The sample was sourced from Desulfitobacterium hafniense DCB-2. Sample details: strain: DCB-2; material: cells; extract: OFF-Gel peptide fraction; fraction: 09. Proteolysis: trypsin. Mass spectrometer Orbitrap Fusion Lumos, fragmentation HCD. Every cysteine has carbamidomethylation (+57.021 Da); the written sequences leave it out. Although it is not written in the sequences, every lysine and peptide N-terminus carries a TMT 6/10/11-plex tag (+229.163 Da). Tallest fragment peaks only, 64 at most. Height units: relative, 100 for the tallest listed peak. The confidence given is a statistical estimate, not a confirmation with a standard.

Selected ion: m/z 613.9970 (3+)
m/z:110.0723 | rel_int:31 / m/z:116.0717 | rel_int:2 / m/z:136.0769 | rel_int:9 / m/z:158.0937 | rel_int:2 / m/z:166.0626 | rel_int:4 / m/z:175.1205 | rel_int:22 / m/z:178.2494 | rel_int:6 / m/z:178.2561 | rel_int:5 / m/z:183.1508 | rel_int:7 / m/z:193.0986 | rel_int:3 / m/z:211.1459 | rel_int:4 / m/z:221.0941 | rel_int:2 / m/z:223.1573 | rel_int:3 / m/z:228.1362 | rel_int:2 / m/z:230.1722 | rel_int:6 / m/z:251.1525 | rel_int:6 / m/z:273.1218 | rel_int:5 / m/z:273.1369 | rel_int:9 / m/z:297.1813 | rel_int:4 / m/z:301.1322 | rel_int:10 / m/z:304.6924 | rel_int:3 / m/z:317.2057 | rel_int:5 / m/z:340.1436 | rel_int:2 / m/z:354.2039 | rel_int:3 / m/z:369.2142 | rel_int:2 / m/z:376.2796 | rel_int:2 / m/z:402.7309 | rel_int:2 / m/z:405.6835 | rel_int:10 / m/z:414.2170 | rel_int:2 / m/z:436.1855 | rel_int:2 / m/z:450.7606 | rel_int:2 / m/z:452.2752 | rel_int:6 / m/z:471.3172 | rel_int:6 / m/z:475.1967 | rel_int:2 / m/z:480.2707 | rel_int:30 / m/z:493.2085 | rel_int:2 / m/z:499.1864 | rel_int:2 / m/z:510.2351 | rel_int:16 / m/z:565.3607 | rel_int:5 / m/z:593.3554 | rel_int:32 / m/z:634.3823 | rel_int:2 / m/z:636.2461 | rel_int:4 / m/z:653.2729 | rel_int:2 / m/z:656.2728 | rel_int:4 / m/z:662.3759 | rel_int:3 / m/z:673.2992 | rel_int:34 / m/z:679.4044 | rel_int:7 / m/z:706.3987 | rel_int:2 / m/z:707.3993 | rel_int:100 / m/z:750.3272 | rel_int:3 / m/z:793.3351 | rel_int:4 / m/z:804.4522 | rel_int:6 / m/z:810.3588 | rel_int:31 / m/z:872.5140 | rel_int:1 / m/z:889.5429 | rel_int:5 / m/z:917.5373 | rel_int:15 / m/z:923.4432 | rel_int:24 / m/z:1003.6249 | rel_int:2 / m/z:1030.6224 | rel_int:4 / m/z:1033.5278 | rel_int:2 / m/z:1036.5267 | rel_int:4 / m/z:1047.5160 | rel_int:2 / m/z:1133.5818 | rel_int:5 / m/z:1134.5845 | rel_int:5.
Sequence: SYLNPLIHYGYDR, very strong
Elemental formula: C83[13C]4H127N20[15N]O23
Explained intensity: 88%
Backbone bonds with an ion: 10 of 12
Source protein: Tryptophan synthase alpha chain (trpA, B8FVH7)
Position in protein: 107-119
Protein's organism: Desulfitobacterium hafniense
Observed mass: 1838.969 Da
Ion assignments:
m/z:110.0723 | rel_int:31 | id:imm H / m/z:116.0717 | rel_int:2 | id:unassigned / m/z:136.0769 | rel_int:9 | id:imm Y / m/z:158.0937 | rel_int:2 | id:y1-17 / m/z:166.0626 | rel_int:4 | id:unassigned / m/z:175.1205 | rel_int:22 | id:y1 / m/z:178.2494 | rel_int:6 | id:unassigned / m/z:178.2561 | rel_int:5 | id:unassigned / m/z:183.1508 | rel_int:7 | id:int. PL-28 / m/z:193.0986 | rel_int:3 | id:int. YG-28 / m/z:211.1459 | rel_int:4 | id:int. PL / m/z:221.0941 | rel_int:2 | id:int. YG / m/z:223.1573 | rel_int:3 | id:int. IH-28 / m/z:228.1362 | rel_int:2 | id:int. LN / m/z:230.1722 | rel_int:6 | id:whole tag / m/z:251.1525 | rel_int:6 | id:int. IH / m/z:273.1218 | rel_int:5 | id:y2-17 / m/z:273.1369 | rel_int:9 | id:int. HY-28 / m/z:297.1813 | rel_int:4 | id:unassigned / m/z:301.1322 | rel_int:10 | id:int. HY / m/z:304.6924 | rel_int:3 | id:unassigned / m/z:317.2057 | rel_int:5 | id:b1 / m/z:340.1436 | rel_int:2 | id:unassigned / m/z:354.2039 | rel_int:3 | id:unassigned / m/z:369.2142 | rel_int:2 | id:unassigned / m/z:376.2796 | rel_int:2 | id:unassigned / m/z:402.7309 | rel_int:2 | id:unassigned / m/z:405.6835 | rel_int:10 | id:y6(2+) / m/z:414.2170 | rel_int:2 | id:int. IHY / m/z:436.1855 | rel_int:2 | id:y3-17 / m/z:450.7606 | rel_int:2 | id:unassigned / m/z:452.2752 | rel_int:6 | id:a2 / m/z:471.3172 | rel_int:6 | id:unassigned / m/z:475.1967 | rel_int:2 | id:unassigned / m/z:480.2707 | rel_int:30 | id:b2 / m/z:493.2085 | rel_int:2 | id:y4-17 / m/z:499.1864 | rel_int:2 | id:int. YGYD / m/z:510.2351 | rel_int:16 | id:y4 / m/z:565.3607 | rel_int:5 | id:a3 / m/z:593.3554 | rel_int:32 | id:b3 / m/z:634.3823 | rel_int:2 | id:unassigned / m/z:636.2461 | rel_int:4 | id:unassigned / m/z:653.2729 | rel_int:2 | id:unassigned / m/z:656.2728 | rel_int:4 | id:y5-17 / m/z:662.3759 | rel_int:3 | id:unassigned / m/z:673.2992 | rel_int:34 | id:y5 / m/z:679.4044 | rel_int:7 | id:a4 / m/z:706.3987 | rel_int:2 | id:unassigned / m/z:707.3993 | rel_int:100 | id:b4 / m/z:750.3272 | rel_int:3 | id:unassigned / m/z:793.3351 | rel_int:4 | id:y6-17 / m/z:804.4522 | rel_int:6 | id:b5 / m/z:810.3588 | rel_int:31 | id:y6 / m/z:872.5140 | rel_int:1 | id:unassigned / m/z:889.5429 | rel_int:5 | id:a6 / m/z:917.5373 | rel_int:15 | id:b6 / m/z:923.4432 | rel_int:24 | id:y7 / m/z:1003.6249 | rel_int:2 | id:unassigned / m/z:1030.6224 | rel_int:4 | id:b7 / m/z:1033.5278 | rel_int:2 | id:unassigned / m/z:1036.5267 | rel_int:4 | id:y8 / m/z:1047.5160 | rel_int:2 | id:unassigned / m/z:1133.5818 | rel_int:5 | id:y9 / m/z:1134.5845 | rel_int:5 | id:y9 13C.